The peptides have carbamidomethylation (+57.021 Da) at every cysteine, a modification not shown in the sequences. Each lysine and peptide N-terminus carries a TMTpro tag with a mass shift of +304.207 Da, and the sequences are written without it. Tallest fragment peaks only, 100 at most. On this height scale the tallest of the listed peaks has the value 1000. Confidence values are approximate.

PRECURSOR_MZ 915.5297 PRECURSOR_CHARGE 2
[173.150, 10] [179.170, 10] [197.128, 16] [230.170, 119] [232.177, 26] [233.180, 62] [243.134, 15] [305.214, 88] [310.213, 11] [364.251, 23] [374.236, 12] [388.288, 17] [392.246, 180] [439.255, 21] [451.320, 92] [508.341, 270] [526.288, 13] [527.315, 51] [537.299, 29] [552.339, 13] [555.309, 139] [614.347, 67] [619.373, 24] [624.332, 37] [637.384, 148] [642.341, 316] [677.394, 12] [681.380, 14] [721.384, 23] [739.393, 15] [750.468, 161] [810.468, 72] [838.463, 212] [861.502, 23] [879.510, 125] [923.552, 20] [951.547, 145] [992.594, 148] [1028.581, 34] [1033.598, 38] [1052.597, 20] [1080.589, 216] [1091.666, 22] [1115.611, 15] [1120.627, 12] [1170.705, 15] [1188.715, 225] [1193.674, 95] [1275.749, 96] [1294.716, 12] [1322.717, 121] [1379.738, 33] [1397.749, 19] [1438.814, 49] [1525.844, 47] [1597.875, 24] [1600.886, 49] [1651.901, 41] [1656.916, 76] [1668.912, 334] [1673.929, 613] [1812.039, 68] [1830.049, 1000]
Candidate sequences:
* SYSPVLELEGK (0.99)
Mods: only the fixed ones
Elemental formula: C71[13C]14H138N14[15N]4O25
Calculated mass: 1829.0432 Da
Share of listed intensity explained: 73%
Bond coverage: 10 of 10
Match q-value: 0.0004
Protein: Adenylyl cyclase-associated protein (CAP2, A0A9F5MYB6)
Residues: 348-358
Protein's organism: Python bivittatus
Order taken from the database: none
Explained peaks: y1 = 451.320 | y2 = 508.341 | y3 = 637.384 | y4 = 750.468 | y5 = 879.510 | y6 = 992.594 | y7 = 1091.666 | y8 = 1188.715 | y9 = 1275.749 | y10 = 1438.814 | b1 = 392.246 | b2 = 555.309 | b3 = 642.341 | b4 = 739.393 | b5 = 838.463 | b6 = 951.547 | b7 = 1080.589 | b8 = 1193.674 | b9 = 1322.717 | b10 = 1379.738 | y3-H2O = 619.373 | y5-H2O = 861.502 | y8-H2O = 1170.705 | b2-H2O = 537.299 | b3-H2O = 624.332 | b4-H2O = 721.384 | a1 = 364.251 | a2 = 527.315 | a3 = 614.347 | a5 = 810.468 | a6 = 923.552 | a7 = 1052.597 | a9 = 1294.716 | precursor = 1830.049 | int. PV = 197.128 | int. LE = 243.134 | int. PVL = 310.213 | int. PVLE = 439.255 | int. PVLEL = 552.339 | int. PVLELE = 681.380 | whole tag = 305.214

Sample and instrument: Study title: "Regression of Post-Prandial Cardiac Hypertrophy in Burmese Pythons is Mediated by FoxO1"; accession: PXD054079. The sample derives from Python bivittatus. Protein cleavage by trypsin. Mass spectrometer used: Q Exactive HF-X. Fragment m/z values are singly charged equivalents where a charge could be assigned, and as recorded otherwise.